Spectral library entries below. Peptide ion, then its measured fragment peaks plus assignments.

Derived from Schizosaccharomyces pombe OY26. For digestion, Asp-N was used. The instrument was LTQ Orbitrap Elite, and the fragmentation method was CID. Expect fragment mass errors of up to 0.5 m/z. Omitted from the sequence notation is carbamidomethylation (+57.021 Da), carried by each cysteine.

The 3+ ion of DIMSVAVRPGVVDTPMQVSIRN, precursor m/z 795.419
<pre>
473.14, 98
489.31, 74 (y4+)
501.18, 204
528.36, 74 (b5-H2O+)
569.20, 61
586.37, 68
588.37, 55 (y5+)
614.31, 550
617.35, 41 (b6+)
713.56, 59
716.43, 68
719.66, 44
721.21, 118 (b14++)
748.27, 70
751.29, 142
756.54, 60
757.15, 396 (y14++)
760.44, 41
806.62, 61
811.71, 57
820.50, 384
826.04, 48
826.90, 45
829.11, 65
831.43, 45
834.29, 81
834.89, 999 (y15++ or b16++)
850.28, 59
851.64, 45
854.33, 101
857.39, 239
865.34, 42
872.50, 249 (b8+)
873.57, 59 (b8+ M+1)
879.50, 68
884.87, 308 (y16++)
890.20, 147 (b17-H2O++)
895.56, 43
899.02, 62 (b17++)
899.78, 49
901.48, 238
911.36, 149
917.84, 79
920.20, 695 (y17++)
924.35, 414
925.49, 54
939.94, 65
944.49, 189 (y8+)
945.50, 59 (y8+ M+1)
948.74, 165 (b18++)
960.71, 57
969.60, 134 (b9+ or y18++)
983.36, 53
1004.12, 65
1013.30, 281 (y19++)
1025.71, 47
1030.69, 43
1039.68, 62
1043.11, 450
1045.55, 45 (y9+)
1048.80, 144 (b20++)
1071.53, 90
1078.91, 119 (y20++)
1126.76, 294 (b21++)
</pre>
Est. probability: 99%

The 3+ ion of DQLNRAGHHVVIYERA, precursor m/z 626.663
<pre>
244.20, 57 (b2+)
433.21, 68
457.98, 71
484.95, 83 (y8-H2O++)
492.52, 165
493.63, 216 (y8++)
494.29, 141
497.35, 48
498.49, 84
501.49, 620
506.28, 163 (b9-H2O++)
507.41, 128
510.05, 60
511.08, 47
513.26, 47
515.45, 775 (b9++)
531.19, 62
534.21, 46
538.20, 177 (y4+)
539.36, 72 (y4+ M+1)
547.89, 56
550.28, 57
551.01, 319
554.14, 46
555.75, 81 (b10-H2O++)
556.68, 130
559.57, 168
562.42, 65 (y9++)
564.97, 808 (b10++)
566.08, 51
573.37, 65
581.03, 57
581.76, 46
582.71, 283
588.53, 408 (y15+++)
591.09, 122 (y10++)
591.93, 53
596.72, 61
597.44, 177
600.46, 115
651.32, 303 (y5+)
652.26, 139 (y5+ M+1)
661.62, 49
667.49, 45
670.82, 61 (b12++)
679.31, 53
704.16, 47
715.36, 75
750.40, 999 (y6+)
751.36, 441 (y6+ M+1)
752.27, 79
753.24, 108
755.54, 52
761.49, 95 (y13++)
776.29, 47
777.29, 60
809.60, 63
818.55, 298
849.50, 541 (y7+)
850.48, 209 (y7+ M+1)
892.45, 483 (b8+)
893.45, 245 (b8+ M+1)
894.80, 61
986.44, 64 (y8+)
</pre>
Est. probability: 99%